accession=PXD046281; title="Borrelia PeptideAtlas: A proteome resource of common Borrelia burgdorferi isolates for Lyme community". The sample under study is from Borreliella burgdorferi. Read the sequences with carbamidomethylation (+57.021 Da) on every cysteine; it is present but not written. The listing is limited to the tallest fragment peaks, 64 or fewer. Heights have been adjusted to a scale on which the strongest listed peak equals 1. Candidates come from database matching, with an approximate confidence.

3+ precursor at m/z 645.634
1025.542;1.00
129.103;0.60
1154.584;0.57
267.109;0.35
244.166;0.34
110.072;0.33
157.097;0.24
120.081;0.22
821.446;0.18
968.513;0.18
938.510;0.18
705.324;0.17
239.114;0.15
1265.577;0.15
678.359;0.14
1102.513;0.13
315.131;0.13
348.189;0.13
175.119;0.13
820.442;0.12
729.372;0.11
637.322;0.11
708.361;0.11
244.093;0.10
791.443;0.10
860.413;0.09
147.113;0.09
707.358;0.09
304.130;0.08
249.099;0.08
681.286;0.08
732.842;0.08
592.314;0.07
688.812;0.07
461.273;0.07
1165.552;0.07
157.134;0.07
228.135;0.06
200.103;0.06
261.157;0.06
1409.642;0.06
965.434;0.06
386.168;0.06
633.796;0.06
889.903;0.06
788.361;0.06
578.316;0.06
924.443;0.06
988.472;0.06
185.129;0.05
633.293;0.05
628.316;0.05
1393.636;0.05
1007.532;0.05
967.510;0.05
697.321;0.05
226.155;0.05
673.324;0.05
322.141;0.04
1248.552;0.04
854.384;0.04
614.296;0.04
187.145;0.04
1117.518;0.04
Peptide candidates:
#1 [Acetyl]-IADQAQYNQMHMLSNK at M+1, probability 0.99
Modifications: acetylation on the N-terminus
Stretches of unproven order: D3-Q4
Fragment ions: 129.103 y(1)-18; 110.072 imm. H; 1265.577 y(10); 1102.513 y(9); 315.131 int. ADQ; 348.189 y(3); 729.372 y(6); 860.413 y(7); 147.113 y(1); 732.842 y(12)^2; 592.314 y(5); 688.812 y(11)-17^2; 461.273 y(4); 261.157 y(2); 386.168 int. ADQA; 633.796 y(10)^2 iso1; 889.903 y(15)^2; 788.361 y(13)-17^2; 988.472 y(8); 633.293 y(10)^2; 1393.636 y(11); 697.321 y(11)^2; 1248.552 y(10)-17; 854.384 y(14)^2